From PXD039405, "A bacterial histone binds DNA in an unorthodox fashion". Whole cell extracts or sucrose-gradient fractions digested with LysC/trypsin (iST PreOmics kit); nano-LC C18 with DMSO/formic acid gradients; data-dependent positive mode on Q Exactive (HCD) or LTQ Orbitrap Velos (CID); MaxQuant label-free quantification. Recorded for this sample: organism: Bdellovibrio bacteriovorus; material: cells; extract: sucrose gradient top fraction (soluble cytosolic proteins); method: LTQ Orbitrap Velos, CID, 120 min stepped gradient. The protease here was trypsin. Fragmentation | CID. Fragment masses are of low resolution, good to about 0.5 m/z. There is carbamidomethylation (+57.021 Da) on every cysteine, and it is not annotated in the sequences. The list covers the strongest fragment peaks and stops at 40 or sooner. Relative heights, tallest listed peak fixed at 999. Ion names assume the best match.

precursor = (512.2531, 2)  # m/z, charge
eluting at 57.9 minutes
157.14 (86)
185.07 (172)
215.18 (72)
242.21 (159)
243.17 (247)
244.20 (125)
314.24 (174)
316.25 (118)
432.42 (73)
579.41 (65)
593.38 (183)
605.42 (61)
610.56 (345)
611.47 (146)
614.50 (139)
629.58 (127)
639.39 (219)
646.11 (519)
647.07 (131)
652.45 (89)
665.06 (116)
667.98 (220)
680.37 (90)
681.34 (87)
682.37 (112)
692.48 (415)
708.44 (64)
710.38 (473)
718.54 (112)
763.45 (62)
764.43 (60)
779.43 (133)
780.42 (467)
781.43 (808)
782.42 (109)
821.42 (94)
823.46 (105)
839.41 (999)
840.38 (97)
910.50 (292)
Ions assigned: 639.39 [y5+], 710.38 [y6+], 839.41 [y7+], 910.50 [y8+], 185.07 [b2+], 314.24 [b3+], 821.42 [y7-H2O+], 157.14 [a2+], 840.38 [y7+ isotope]
Best hit: LAEAEDTFK (prob. 99%)
Molecular formula: C45H70N10O17
Precursor mass error: -0.4 ppm
Explained intensity: 32%
Bonds covered: 4 of 8
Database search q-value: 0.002
Protein match: Adventurous gliding motility protein U (B9G79_14345, A0A1Z3NB59)
Protein positions: 910-918
Protein's organism: Bdellovibrio bacteriovorus
Observed mass: 1022.492 Da
Order taken from the database: E5-K9